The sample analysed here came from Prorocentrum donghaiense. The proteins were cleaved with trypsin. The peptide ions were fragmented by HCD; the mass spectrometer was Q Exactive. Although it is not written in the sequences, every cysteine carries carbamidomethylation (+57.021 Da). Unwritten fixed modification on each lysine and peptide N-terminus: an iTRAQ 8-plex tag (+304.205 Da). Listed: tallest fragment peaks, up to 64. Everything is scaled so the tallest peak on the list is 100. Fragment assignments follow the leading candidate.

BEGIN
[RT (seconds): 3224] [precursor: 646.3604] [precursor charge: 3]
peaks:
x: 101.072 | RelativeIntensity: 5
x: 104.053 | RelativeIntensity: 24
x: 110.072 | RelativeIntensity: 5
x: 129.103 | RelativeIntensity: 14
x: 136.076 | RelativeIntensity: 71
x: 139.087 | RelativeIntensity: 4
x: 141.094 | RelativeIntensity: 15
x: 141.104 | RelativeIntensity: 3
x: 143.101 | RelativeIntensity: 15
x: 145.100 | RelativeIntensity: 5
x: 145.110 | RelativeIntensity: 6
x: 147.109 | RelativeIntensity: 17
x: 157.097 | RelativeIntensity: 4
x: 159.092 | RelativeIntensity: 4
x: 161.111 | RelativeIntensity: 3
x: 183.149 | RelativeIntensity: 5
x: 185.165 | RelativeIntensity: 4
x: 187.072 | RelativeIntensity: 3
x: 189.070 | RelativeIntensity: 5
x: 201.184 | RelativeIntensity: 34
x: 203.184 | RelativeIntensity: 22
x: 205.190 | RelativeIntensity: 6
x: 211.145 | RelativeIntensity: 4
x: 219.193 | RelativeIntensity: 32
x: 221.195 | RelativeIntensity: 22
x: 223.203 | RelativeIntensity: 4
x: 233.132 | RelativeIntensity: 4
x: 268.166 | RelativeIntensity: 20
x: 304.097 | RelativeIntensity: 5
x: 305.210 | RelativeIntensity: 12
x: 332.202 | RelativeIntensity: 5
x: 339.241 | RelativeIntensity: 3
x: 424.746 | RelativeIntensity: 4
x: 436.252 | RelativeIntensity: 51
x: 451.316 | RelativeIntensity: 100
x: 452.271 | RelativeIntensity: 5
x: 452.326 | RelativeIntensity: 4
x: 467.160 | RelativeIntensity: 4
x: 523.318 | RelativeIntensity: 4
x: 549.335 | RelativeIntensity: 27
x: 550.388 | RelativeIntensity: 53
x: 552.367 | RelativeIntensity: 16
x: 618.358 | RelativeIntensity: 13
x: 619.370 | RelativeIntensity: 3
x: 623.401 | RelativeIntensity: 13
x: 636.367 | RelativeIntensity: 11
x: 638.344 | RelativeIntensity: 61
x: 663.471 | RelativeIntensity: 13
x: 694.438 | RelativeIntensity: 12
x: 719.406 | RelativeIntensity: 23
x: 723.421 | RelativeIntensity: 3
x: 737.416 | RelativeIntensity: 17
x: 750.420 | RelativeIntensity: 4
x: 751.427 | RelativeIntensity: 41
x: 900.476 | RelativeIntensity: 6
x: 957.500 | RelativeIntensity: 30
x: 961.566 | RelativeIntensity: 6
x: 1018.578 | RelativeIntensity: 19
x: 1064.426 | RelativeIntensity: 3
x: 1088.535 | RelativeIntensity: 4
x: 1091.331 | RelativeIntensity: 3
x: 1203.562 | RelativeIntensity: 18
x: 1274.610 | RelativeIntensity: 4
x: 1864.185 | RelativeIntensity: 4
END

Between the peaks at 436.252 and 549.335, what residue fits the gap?
The interval measures 113.083 and matches leucine or isoleucine (L/I), residue mass 113.084.

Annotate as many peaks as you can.
451.316 [y1] | 550.388 [y2] | 663.471 [y3] | 436.252 [b1] | 549.335 [b2] | 636.367 [b3] | 737.416 [b4] | 900.476 [b5] | 957.500 [b6] | 1088.535 [b7] | 1203.562 [b8] | 1274.610 [b9] | 618.358 [b3-H2O] | 719.406 [b4-H2O] | 187.072 [int. DA] | 189.070 [int. GM] | 304.097 [int. GMD] | 467.160 [int. YGMD] | 104.053 [immonium M] | 136.076 [immonium Y] | 305.210 [tag ion]

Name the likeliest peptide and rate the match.
MISTYGMDALVK
Posterior probability: 99%
Not ruled out: nothing close

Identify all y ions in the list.
y1, y2 and y3.

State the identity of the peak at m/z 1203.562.
The ion b8 gives the peak at m/z 1203.562; it corresponds to the first 8 residues (MISTYGMD), charge 1+.

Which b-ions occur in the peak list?
b1, b2, b3, b4, b5, b6, b7, b8 and b9.

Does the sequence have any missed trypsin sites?
Zero missed sites.